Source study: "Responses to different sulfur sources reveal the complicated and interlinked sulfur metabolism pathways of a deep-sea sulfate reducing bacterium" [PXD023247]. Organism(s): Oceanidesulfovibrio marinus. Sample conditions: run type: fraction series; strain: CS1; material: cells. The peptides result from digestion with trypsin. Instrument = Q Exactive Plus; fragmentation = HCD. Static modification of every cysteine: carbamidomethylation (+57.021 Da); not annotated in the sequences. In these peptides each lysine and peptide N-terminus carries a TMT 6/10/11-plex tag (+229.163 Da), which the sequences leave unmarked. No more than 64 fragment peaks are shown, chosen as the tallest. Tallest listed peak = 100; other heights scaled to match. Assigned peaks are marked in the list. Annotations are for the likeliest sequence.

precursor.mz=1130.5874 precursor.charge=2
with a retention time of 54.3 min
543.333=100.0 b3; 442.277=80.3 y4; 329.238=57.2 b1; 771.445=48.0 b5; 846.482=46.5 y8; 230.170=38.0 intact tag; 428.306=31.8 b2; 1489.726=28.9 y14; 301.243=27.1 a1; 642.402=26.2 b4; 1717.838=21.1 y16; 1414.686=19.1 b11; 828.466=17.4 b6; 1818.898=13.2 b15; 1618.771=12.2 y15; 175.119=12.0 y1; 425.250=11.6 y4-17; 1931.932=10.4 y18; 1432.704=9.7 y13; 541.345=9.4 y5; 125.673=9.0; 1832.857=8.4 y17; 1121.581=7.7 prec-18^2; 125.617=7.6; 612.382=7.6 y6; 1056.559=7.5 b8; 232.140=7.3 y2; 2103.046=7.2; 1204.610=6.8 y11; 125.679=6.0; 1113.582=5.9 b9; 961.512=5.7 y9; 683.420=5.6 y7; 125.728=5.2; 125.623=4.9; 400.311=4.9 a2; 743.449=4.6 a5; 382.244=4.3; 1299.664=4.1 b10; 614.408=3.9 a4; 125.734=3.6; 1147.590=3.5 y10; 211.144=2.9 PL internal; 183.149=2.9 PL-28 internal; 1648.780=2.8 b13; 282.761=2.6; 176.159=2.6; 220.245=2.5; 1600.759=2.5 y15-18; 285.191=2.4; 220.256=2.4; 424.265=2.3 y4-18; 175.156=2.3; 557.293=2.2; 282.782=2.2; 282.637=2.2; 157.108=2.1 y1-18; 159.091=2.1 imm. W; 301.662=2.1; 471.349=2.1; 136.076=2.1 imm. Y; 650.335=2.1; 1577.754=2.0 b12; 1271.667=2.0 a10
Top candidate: VVDVEGPMGWDYAAVPLGR, probability 99%
Modified residues: only the fixed ones | Theoretical neutral mass: 2259.1561 Da | Error: +1.8 ppm | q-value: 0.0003 | From protein: Bacteriocin (DQK91_03030, A0A6P1ZMJ8) | Taxon: Oceanidesulfovibrio marinus | Observed mass: 2259.160 Da